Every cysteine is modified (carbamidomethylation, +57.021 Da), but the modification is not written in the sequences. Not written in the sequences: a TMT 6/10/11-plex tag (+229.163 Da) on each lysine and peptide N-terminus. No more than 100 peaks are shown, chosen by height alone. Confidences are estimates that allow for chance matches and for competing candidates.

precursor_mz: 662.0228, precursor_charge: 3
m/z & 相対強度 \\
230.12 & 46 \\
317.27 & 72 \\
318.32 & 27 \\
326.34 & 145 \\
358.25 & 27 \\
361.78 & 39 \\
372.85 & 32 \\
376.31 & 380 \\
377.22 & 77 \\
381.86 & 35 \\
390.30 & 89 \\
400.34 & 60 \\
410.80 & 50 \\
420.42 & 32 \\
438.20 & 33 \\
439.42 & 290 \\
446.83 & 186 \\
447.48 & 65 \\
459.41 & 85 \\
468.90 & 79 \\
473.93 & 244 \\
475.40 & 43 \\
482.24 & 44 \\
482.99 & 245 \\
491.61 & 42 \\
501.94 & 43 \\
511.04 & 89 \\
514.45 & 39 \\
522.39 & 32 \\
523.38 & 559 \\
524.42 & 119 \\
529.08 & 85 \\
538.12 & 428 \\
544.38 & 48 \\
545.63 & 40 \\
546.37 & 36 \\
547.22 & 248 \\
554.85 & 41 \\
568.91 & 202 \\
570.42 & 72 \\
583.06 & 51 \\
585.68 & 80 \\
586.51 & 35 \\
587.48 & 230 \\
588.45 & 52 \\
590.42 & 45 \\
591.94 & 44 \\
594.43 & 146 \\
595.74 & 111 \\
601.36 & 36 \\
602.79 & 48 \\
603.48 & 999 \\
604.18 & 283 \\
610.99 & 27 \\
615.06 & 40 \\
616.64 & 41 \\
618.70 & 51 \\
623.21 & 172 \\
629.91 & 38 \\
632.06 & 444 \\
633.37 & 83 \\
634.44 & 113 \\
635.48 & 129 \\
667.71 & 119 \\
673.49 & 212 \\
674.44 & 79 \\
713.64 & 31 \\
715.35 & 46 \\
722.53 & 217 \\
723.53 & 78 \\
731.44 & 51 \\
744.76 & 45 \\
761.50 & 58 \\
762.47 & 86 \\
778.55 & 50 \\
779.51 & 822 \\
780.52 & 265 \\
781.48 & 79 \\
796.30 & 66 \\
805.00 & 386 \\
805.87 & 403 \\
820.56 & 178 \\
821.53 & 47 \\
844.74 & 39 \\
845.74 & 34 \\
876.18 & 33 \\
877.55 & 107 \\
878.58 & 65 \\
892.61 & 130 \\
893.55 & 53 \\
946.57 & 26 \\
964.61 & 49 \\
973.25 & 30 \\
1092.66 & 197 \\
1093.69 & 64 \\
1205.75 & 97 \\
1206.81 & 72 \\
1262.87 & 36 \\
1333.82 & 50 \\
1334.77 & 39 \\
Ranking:
#1 AVGSEFGSQLGAQM[Oxidation]K - 99%
PTMs: oxidation on M14 | Precursor mass error: -1.8 ppm | Protein match: STI1 domain-containing protein (PECAL_3P21020, A0A8J2SHT3) | Species: Pelagomonas calceolata | Observed mass: 1983.047 Da
Annotation: b(10)++ = 603.48 | y(5) = 779.51 | y(2) = 523.38 | b(11)++ = 632.06 | b(9)-H2O++ = 538.12 | b(14)++ = 805.00 | y(1) = 376.31 | b(3)-H2O or b(7)++ = 439.42 | y(5) 13C = 780.52 | b(9)++ = 547.22 | b(8)++ = 482.99 | b(8)-H2O++ = 473.93 | y(4) = 722.53 | b(5) = 673.49 | b(9) = 1092.66 | y(6)++ = 446.83 | b(6) = 820.56 | b(11)-H2O++ = 623.21 | b(10)-H2O++ = 594.43 | y(3)++ = 326.34 | y(6) = 892.61 | y(2) 13C = 524.42 | b(12)++ = 667.71 | y(3)-NH3 = 634.44 | b(7) = 877.55 | b(10) = 1205.75 | y(5)++ = 390.30 | y(7)++ = 511.04 | y(5)-NH3 = 762.47 | y(3)-H2O = 633.37 | b(5) 13C = 674.44 | y(4) 13C = 723.53 | y(1) 13C = 377.22 | b(10) 13C = 1206.81 | b(7) 13C = 878.58 | b(9) 13C = 1093.69 | b(2) = 400.34 | y(5)-H2O = 761.50 | y(6) 13C = 893.55 | y(9)++ = 583.06 | b(13)++ = 731.44 | b(12) = 1333.82 | b(8) = 964.61 | b(4) = 544.38 | b(6) 13C = 821.53 | b(12) 13C = 1334.77 | b(11) = 1262.87 | b(8)-H2O = 946.57

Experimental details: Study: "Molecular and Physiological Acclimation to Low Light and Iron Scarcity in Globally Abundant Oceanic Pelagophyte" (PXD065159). Sampled organism(s): Pelagomonas calceolata. The study examines how the marine pelagophyte Pelagomonas calceolata acclimates to combined iron and light limitation. Cultures grown at high or low light and iron replete, deplete, or iron-resupplied were sampled at day and night for TMT-labelled proteomics, pooled into five TMT 10-plex sets with internal reference channels and fractionated by high-pH chromatography. Conditions of this sample: strain: CCMP1756; material: cells; medium: Aquil synthetic seawater; mixed conditions: iron replete, deplete and resupply at high and low light, day and night, plus pooled reference; fraction: 10. Digestion protease: trypsin. Acquisition details: instrument LTQ Orbitrap Velos, fragmentation CID. The fragment scans are low resolution (about ±0.5 m/z).